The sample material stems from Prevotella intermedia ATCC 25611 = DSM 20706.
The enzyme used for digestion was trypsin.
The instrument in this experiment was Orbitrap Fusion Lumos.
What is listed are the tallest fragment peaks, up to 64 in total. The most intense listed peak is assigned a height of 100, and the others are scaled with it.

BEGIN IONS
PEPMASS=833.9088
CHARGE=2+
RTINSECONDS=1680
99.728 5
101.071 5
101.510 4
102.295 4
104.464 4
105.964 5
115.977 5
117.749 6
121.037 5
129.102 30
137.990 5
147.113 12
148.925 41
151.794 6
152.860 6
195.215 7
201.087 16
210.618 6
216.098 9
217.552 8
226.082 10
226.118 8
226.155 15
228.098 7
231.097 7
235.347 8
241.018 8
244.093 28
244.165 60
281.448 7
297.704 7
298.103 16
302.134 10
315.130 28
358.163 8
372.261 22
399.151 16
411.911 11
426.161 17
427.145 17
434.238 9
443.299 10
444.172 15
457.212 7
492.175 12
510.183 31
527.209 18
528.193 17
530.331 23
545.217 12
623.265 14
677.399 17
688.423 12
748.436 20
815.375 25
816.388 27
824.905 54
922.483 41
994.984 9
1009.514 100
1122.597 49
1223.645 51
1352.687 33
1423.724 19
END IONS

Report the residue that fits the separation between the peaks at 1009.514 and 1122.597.
The two peaks differ by 113.083; this matches leucine or isoleucine (L/I), residue mass 113.084.

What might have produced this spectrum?
QDAETISC(cam)TFAAKPK
Assignment confidence: 0.99
Also possible: none close

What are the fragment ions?
147.113 → y1+ +K
244.165 → y2+ +P
372.261 → y3+ +K
443.299 → y4+ +A
922.483 → y8+
1009.514 → y9+ +S
1122.597 → y10+ +I
1223.645 → y11+ +T
1352.687 → y12+ +E
1423.724 → y13+ +A
244.093 → b2+ +QD
315.130 → b3+ +A
444.172 → b4+ +E
545.217 → b5+ +T
129.102 → y1-H2O+
226.155 → y2-H2O+
226.082 → b2-H2O+
298.103 → b3-NH3+
426.161 → b4-H2O+
427.145 → b4-NH3+
527.209 → b5-H2O+
528.193 → b5-NH3+
101.071 → a1+
216.098 → a2+
824.905 → precursor-H2O++
201.087 → internal AE
231.097 → internal ET
302.134 → internal AET

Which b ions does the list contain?
b2, b3, b4 and b5.

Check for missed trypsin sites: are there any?
Zero.